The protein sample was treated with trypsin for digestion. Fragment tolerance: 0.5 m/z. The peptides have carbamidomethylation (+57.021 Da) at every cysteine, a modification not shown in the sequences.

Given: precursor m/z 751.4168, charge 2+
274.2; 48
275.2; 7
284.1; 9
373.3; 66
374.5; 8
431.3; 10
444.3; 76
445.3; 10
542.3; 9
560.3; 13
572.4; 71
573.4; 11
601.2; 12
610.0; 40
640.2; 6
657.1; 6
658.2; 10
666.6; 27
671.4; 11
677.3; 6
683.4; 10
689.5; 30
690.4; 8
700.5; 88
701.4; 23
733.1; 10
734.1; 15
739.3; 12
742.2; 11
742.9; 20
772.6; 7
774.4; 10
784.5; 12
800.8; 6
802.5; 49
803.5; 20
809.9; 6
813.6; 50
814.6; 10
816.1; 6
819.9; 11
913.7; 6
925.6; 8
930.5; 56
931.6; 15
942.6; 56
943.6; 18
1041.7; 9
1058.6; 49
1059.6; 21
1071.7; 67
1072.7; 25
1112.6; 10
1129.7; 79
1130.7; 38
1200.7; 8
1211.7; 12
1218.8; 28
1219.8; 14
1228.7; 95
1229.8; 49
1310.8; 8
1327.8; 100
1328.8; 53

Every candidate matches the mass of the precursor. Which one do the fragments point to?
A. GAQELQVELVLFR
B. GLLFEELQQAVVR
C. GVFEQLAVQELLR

Select B (GLLFEELQQAVVR). Ion matches (b and y): 1 for A, 21 for B and 2 for C.

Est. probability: 99%
Assigned peaks:
274.2 → y2
373.3 → y3
374.5 → y3 isotope
431.3 → b4
444.3 → y4
445.3 → y4 isotope
542.3 → b5-H2O
560.3 → b5
572.4 → y5
573.4 → y5 isotope
610.0 → y10²⁺
666.6 → y11²⁺
671.4 → b6-H2O
683.4 → y6-NH3
689.5 → b6
690.4 → b6 isotope
700.5 → y6
701.4 → y6 isotope
784.5 → b7-H2O
802.5 → b7
803.5 → b7 isotope
813.6 → y7
814.6 → y7 isotope
913.7 → b8-NH3
925.6 → y8-NH3
930.5 → b8
931.6 → b8 isotope
942.6 → y8
943.6 → y8 isotope
1041.7 → b9-NH3
1058.6 → b9
1059.6 → b9 isotope
1071.7 → y9
1072.7 → y9 isotope
1112.6 → b10-NH3
1129.7 → b10
1130.7 → b10 isotope
1200.7 → y10-H2O
1211.7 → b11-NH3
1218.8 → y10
1219.8 → y10 isotope
1228.7 → b11
1229.8 → b11 isotope
1310.8 → b12-NH3
1327.8 → b12
1328.8 → b12 isotope